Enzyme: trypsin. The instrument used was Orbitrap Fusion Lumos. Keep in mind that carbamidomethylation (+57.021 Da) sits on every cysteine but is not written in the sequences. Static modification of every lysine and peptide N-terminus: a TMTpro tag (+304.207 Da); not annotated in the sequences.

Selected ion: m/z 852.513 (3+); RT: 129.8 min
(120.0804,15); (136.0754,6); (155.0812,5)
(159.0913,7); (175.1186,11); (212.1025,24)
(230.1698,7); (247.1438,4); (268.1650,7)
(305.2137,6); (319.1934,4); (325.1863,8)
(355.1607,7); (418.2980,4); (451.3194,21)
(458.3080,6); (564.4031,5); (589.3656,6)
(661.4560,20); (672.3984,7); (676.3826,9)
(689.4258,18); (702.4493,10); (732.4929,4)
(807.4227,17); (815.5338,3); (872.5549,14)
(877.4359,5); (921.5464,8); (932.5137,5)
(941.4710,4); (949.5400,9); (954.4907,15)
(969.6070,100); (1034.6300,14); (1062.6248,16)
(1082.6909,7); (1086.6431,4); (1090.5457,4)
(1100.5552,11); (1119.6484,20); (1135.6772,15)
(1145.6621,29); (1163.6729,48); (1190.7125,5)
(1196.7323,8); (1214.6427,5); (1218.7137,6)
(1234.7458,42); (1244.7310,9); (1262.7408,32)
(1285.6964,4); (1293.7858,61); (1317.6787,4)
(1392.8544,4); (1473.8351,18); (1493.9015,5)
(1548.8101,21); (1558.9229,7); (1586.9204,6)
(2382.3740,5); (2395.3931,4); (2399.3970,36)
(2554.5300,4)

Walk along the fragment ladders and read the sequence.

The precursor has m/z 852.513 and charge 3+, which gives a neutral mass of 2554.517 Da.

y series (read from the C-terminus; start 19.018, water plus a proton):
y1 175.1186: +156.1008 = R
y ion 589.3656: +414.2470 = a stretch that the mass alone does not identify
y ion 702.4493: +113.0837 = L/I
y ion 815.5338: +113.0845 = L/I
y ion 872.5549: +57.0211 = G
y ion 969.6070: +97.0521 = P
y ion 1082.6909: +113.0839 = L/I
y ion 1196.7323: +114.0414 = N
y ion 1293.7858: +97.0535 = P
y ion 1392.8544: +99.0686 = V
y ion 1493.9015: +101.0471 = T
From the last y ion to the whole peptide (MH+): 1061.62 = a stretch that the mass alone does not identify

Start at 1.007 (a proton) and follow the b series from the N-terminus:
b1 418.2980: +417.2907 = L/I with the terminal +304.21
b3 689.4258: +271.1278 = a gap that may be D + R (this step gives no order)
b5 949.5400: +260.1142 = a gap that may be L/I + M(+15.99), or P + Y (this step gives no order)
b6 1062.6248: +113.0848 = L/I
b7 1163.6729: +101.0481 = T
b8 1262.7408: +99.0679 = V
b10 1473.8351: +211.0943 = a gap that may be N + P (this step gives no order)
b11 1586.9204: +113.0853 = L/I

Together the steps give L{271.1278}{260.1142}LTVPNLPGLL{414.2470}R, with each open stretch written as its mass. L is written for L/I.

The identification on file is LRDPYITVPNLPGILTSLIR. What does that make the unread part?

271.1278 = RD (calculated 271.128)
260.1142 = PY (calculated 260.116)
414.2470 = TSLI (calculated 414.248)
The peptide's calculated mass is 2554.517 Da.

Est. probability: 99%
Assignments:
- Imm-Y, 136.0754
- int. PG, 155.0812
- y1, 175.1186
- int. PN, 212.1025
- int. LPG, 268.1650
- intact tag, 305.2137
- int. PNL, 325.1863
- b1, 418.2980
- y5, 589.3656
- b3-NH3, 672.3984
- b3, 689.4258
- y6, 702.4493
- y7, 815.5338
- y8, 872.5549
- a5, 921.5464
- b5-NH3, 932.5137
- b5, 949.5400
- y9, 969.6070
- a6, 1034.6300
- b6, 1062.6248
- y10, 1082.6909
- a7, 1135.6772
- b7-H2O, 1145.6621
- b7, 1163.6729
- y11, 1196.7323
- a8, 1234.7458
- b8-H2O, 1244.7310
- b8, 1262.7408
- y12, 1293.7858
- y13, 1392.8544
- b10, 1473.8351
- y14, 1493.9015
- a11, 1558.9229
- b11, 1586.9204